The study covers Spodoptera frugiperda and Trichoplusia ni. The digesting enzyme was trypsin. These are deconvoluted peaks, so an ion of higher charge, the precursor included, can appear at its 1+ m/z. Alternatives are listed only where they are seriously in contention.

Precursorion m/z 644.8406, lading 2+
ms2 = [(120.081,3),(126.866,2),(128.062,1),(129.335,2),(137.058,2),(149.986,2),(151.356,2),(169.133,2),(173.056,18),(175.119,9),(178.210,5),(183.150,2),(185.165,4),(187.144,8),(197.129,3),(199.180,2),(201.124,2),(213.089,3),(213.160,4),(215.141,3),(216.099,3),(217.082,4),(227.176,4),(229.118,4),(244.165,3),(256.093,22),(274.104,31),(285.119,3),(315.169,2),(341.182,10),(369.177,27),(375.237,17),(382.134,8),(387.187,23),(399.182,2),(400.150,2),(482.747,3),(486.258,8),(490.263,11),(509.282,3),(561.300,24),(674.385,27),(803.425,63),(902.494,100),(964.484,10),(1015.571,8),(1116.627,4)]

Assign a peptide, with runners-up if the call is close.
[Carbamyl]-ETIVEIADSIR
P(correct): 90%

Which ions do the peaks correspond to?
| m/z | ion |
|---|---|
| 173.056 | b1 |
| 175.119 | y1 |
| 185.165 | internal IV-CO |
| 187.144 | internal TI-CO |
| 197.129 | internal TI-H2O |
| 201.124 | internal SI |
| 213.160 | internal IV |
| 215.141 | internal TI |
| 229.118 | internal VE |
| 256.093 | b2-H2O |
| 274.104 | b2 |
| 369.177 | b3-H2O |
| 375.237 | y3 |
| 387.187 | b3 |
| 486.258 | b4 |
| 490.263 | y4 |
| 561.300 | y5 |
| 674.385 | y6 |
| 803.425 | y7 |
| 902.494 | y8 |
| 1015.571 | y9 |
| 1116.627 | y10 |

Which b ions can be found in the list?
b1, b2, b3 and b4.

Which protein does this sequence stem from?
SFRICE_005562 (SFRICE_005562, A0A2H1VT34, Spodoptera frugiperda), residues 70 to 80; the same sequence is also encoded elsewhere (other genes: 2).

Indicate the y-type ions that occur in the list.
y1, y3, y4, y5, y6, y7, y8, y9 and y10.